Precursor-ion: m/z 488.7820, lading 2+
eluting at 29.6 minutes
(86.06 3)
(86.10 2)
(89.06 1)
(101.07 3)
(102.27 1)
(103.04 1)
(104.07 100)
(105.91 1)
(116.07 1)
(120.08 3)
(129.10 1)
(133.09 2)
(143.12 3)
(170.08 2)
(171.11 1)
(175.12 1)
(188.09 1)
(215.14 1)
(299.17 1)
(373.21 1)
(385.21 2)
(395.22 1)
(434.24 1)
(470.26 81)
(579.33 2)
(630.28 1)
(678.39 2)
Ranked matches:
- GLQVFKER | fairly confident, 90%
Modified residues: none; Elemental formula: C44H73N13O12; Precursor mass error: -0.7 ppm; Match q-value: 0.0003; From protein: Phenylalanine--tRNA ligase beta subunit (FARSB, Q9NSD9); Protein positions: 83-90; Measured neutral mass: 975.549 Da; Residues the ladder does not order: G1-L2, F5-E7
Interpreted peaks:
imm(L/I): 86.10
imm(Q): 101.07
imm(F): 120.08
a2: 143.12
b2: 171.11
y1: 175.12
b3: 299.17
y6-NH3++: 395.22
y4: 579.33
y5: 678.39

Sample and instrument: Organism: Homo sapiens. Sample conditions: strain: HEK293; material: cell lysate; extract: GFP-Trap affinity pull-down. The protease used was trypsin. MS2 spectra: HCD, acquired on Q Exactive HF-X.